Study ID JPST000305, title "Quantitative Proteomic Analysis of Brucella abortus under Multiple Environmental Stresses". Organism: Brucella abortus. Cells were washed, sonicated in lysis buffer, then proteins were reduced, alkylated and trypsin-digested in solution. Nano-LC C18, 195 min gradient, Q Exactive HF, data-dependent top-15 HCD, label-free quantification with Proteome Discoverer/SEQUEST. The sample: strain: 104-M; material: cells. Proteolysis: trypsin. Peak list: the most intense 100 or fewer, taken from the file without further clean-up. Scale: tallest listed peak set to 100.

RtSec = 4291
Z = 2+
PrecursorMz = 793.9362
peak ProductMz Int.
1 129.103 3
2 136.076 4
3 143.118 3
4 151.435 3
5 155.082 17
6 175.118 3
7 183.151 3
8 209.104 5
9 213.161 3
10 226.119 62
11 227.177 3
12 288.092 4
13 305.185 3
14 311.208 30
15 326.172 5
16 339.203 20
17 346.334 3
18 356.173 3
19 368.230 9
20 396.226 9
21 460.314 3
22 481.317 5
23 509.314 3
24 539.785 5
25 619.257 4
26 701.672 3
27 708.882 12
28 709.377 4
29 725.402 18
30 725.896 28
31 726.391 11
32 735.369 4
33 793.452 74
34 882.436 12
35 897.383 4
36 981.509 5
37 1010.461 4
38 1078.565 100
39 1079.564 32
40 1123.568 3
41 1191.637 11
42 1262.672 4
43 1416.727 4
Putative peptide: GLPGALPVFC[+57.0215]DISLK
Confidence: confident, 99%
Mods: carbamidomethylation on C10
Molecular formula: C73H119N17O20S
Monoisotopic mass: 1585.8538 Da
Precursor error: +2.5 ppm
Explained intensity: 59%
Cleavages seen: 8 of 14
Specificity: one end was not made by the enzyme
Order not shown by the fragments: G1-L2, P3-G4, C10-D11, I12-K15
Interpreted peaks:
m/z 129.10: y1-H2O
m/z 143.12: a2
m/z 155.08: int(PG)
m/z 226.12: int(PGA)
m/z 339.20: int(LPGA)
m/z 368.23: a5
m/z 396.23: b5
m/z 460.31: y4
m/z 481.32: a6
m/z 509.31: b6
m/z 539.79: y9^2
m/z 619.26: int(PVFC[+57.0215]D)
m/z 708.88: y13^2
m/z 735.37: y6
m/z 882.44: y7
m/z 981.51: y8
m/z 1078.57: y9
m/z 1079.56: y9 iso1
m/z 1191.64: y10
m/z 1262.67: y11